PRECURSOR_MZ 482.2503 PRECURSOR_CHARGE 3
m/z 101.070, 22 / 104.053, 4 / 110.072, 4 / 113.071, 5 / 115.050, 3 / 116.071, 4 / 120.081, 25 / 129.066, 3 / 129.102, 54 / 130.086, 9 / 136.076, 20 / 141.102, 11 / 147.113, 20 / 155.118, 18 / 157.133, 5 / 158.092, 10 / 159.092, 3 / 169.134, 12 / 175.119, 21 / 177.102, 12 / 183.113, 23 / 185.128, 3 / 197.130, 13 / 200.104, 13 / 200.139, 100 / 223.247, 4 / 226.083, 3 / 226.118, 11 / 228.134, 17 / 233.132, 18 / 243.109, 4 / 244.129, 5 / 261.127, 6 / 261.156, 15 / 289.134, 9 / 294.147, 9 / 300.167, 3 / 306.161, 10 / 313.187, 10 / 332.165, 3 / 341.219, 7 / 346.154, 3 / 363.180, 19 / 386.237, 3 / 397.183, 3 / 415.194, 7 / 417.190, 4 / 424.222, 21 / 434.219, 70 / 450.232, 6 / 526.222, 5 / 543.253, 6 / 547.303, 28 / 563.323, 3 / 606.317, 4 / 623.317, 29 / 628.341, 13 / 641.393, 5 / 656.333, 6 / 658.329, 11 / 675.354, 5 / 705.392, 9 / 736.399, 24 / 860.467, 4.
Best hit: GNKDQINQLAGMR (prob. 99%)
PTMs: none | Chemical formula: C58H101N21O20S | Precursor mass error: +2.6 ppm | Matched intensity: 32% | Bond coverage: 10 of 12 | Protein: DNA-directed RNA polymerase subunit beta' (rpoC, S5ZS96) | Location: 701-713 | Order not fixed by the main ion series: G1-K3
Ions assigned:
* 434.22 = y(4)
* 547.30 = y(5)
* 101.07 = imm Q
* 175.12 = y(1)
* 363.18 = y(3)
* 628.34 = a(6)
* 658.33 = y(6)-NH3
* 313.19 = int QLA
* 158.09 = y(1)-NH3
* 306.16 = y(2)
* 289.13 = y(2)-NH3
* 415.19 = b(4)
* 543.25 = b(5)
* 656.33 = b(6)
* 526.22 = b(5)-NH3
* 675.35 = y(6)
* 104.05 = imm M
* 417.19 = y(4)-NH3
* 397.18 = b(4)-H2O
* 346.15 = y(3)-NH3
* 300.17 = b(3)
Probably mixed in: NLLAQYNK (2+, m/z 482.27): y(1) 147.11, b(2) 228.13, y(2) 261.16, b(3) 341.22, y(3) 424.22, y(5) 623.32, y(6) 736.40

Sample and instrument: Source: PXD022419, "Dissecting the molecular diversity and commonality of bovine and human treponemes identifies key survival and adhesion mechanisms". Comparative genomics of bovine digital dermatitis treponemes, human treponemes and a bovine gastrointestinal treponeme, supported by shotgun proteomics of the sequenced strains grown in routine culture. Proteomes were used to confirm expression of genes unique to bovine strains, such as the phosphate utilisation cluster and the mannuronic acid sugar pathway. Proteolytic enzyme: trypsin. What were the spectra measured on? Q Exactive.